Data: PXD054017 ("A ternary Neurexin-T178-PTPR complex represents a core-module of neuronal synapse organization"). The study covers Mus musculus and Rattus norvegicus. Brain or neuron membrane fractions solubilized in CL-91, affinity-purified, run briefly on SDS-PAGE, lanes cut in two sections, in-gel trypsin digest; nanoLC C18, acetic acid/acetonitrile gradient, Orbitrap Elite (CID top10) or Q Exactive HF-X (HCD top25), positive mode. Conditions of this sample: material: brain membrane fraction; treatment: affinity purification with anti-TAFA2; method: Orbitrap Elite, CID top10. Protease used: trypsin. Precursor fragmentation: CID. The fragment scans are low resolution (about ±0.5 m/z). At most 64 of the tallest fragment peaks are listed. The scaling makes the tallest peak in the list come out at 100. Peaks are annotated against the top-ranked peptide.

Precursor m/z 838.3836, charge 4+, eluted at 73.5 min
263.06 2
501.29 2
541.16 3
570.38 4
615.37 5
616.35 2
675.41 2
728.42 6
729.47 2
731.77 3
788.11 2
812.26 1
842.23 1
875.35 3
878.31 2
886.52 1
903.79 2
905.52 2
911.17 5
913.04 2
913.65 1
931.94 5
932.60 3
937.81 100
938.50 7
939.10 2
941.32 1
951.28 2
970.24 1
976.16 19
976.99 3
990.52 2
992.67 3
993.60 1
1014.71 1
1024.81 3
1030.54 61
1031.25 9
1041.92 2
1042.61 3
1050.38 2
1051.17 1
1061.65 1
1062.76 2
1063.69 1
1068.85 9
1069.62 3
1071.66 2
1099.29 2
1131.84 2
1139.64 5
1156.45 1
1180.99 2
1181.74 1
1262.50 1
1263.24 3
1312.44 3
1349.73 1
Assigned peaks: y4 = 615.37; y5 = 728.42; y7 = 990.52; y23+++ = 937.81; y24+++ = 976.16; y25+++ = 1030.54; y26+++ = 1068.85; b4 = 541.16; y4 iso1 = 616.35; y5 iso1 = 729.47
Possible peptides:
1) FDYDPGTDEFFFDRHPGVFAYVLNYYR 99%
Modified residues: none | Monoisotopic mass: 3349.5145 Da | Mass error: -2.7 ppm | Bonds covered: 7 of 26 | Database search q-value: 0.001